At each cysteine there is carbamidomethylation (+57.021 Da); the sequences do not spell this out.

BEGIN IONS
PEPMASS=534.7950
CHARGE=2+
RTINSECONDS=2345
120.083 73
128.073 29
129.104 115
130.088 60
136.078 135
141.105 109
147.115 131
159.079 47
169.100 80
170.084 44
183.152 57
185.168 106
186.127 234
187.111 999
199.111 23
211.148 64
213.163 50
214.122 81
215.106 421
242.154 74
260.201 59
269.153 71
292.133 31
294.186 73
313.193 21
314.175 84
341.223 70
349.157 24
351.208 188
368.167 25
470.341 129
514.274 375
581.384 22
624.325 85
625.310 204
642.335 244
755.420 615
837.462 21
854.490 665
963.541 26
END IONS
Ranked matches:
1. N(+0.98)VVLQYGFK - 99%
Mods: deamidation on N1; Monoisotopic mass: 1067.5651 Da; Precursor error: +9.6 ppm; Explained intensity: 80%; Protein's organism: Homo sapiens; Order taken from the database: N1-V2
Peak assignments: 120.083 (immonium F); 129.104 (y1-H2O); 130.088 (y1-NH3); 136.078 (immonium Y); 147.115 (y1); 185.168 (internal VL-CO); 187.111 (a2); 213.163 (internal VL); 215.106 (b2); 242.154 (internal LQ); 292.133 (internal QY); 294.186 (y2); 314.175 (b3); 341.223 (internal VLQ); 349.157 (internal QYG); 351.208 (y3); 368.167 (internal YGF); 514.274 (y4); 625.310 (y5-NH3); 642.335 (y5); 755.420 (y6); 837.462 (y7-NH3); 854.490 (y7)

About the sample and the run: Material from Homo sapiens was analysed. Digestion was done with trypsin. The peptide ions were fragmented by HCD.